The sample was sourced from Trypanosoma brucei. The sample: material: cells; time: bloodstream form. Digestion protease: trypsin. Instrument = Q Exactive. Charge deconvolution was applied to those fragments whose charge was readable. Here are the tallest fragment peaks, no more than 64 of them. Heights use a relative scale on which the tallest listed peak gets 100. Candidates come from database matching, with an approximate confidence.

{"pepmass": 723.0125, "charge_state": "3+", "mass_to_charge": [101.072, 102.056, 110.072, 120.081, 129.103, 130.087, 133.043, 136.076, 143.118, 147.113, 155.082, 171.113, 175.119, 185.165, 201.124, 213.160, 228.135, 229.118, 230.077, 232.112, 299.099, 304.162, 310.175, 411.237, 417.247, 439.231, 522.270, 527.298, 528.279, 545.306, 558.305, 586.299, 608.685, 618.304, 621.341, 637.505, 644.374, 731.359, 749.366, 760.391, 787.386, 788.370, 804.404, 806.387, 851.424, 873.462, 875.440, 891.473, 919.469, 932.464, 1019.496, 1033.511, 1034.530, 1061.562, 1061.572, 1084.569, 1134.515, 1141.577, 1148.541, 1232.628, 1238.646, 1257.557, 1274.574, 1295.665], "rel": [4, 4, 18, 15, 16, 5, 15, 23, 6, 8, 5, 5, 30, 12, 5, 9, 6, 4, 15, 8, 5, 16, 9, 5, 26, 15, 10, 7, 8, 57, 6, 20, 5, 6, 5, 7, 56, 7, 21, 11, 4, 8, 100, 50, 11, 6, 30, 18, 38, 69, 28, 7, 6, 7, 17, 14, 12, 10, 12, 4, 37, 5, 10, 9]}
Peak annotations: 101.072: imm(Q) | 102.056: imm(E) | 110.072: imm(H) | 120.081: imm(F) | 133.043: imm(C(cam)) | 136.076: imm(Y) | 143.118: internal-GI-CO | 171.113: internal-GI | 175.119: y(1) | 228.135: internal-IN | 230.077: internal-ND | 304.162: y(2) | 411.237: a(4) | 417.247: y(3) | 439.231: b(4) | 527.298: y(4)-H2O | 528.279: y(4)-NH3 | 545.306: y(4) | 558.305: a(5) | 586.299: b(5) | 644.374: y(5) | 731.359: b(6)-H2O | 749.366: b(6) | 787.386: y(6)-NH3 | 788.370: b(7)-H2O | 804.404: y(6) | 806.387: b(7) | 875.440: y(7) | 891.473: a(8) | 919.469: b(8) | 932.464: y(8) | 1019.496: y(9) | 1033.511: b(9) | 1134.515: y(10) | 1148.541: b(10) | 1274.574: b(12)-H2O
Top hit: STLHFYGINDSGAC[Carbamidomethyl]VQLER
Match probability: 99%
Modifications: carbamidomethylation on C14 | Calculated mass: 2166.0164 Da | Precursor mass error: -0.3 ppm | Share of listed intensity explained: 75% | Bonds covered: 15 of 18 | Source protein: Translation initiation factor, putative (Tb05.26K5.1010, Q57ZT3) | Location: 507-525 | Measured neutral mass: 2166.016 Da | Order taken from the database: S1-H4